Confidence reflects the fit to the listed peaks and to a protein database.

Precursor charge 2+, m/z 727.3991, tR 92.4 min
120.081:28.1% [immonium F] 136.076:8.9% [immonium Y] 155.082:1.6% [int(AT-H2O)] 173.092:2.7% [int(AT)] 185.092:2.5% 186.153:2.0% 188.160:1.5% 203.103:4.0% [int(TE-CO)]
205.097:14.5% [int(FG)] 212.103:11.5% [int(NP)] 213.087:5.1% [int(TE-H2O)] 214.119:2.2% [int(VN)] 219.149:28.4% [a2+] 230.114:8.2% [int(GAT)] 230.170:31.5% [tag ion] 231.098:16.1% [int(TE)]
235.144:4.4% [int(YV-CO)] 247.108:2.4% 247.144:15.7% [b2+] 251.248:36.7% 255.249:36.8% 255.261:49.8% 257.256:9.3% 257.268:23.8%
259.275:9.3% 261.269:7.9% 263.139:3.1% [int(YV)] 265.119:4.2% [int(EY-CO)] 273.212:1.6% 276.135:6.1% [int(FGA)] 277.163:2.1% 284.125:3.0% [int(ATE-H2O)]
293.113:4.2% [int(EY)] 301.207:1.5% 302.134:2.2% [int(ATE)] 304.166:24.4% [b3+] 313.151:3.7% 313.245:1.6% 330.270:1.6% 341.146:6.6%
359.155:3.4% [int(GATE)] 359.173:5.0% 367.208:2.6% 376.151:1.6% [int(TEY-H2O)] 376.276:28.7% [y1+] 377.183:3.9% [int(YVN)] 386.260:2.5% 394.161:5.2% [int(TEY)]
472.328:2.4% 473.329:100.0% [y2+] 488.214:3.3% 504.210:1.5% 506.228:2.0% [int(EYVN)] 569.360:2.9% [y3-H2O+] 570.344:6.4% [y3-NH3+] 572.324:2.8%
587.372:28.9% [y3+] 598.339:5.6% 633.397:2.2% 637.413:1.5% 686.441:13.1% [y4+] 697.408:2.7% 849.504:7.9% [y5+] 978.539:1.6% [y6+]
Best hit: VFGATEYVNPK[+229.1629] (prob. 0.99)
PTMs: a TMT 6/10/11-plex tag on K11 | Calculated monoisotopic mass: 1452.7816 Da | Error: +1.4 ppm | Share of listed intensity explained: 65% | Cleavages seen: 8 of 10 | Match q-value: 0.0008 | Measured neutral mass: 1452.784 Da

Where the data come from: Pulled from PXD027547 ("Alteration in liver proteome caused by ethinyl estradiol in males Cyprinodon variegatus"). Sample source (organism): Cyprinodon variegatus. Conditions of this sample: run type: fraction series; material: liver; sex: male; TMT mix: 5 ethinyl estradiol 100 ng/L pools and 5 solvent control (DMSO) pools; time: 7 days exposure. Proteins were cut into peptides with trypsin. Instrument of acquisition: LTQ Orbitrap Elite.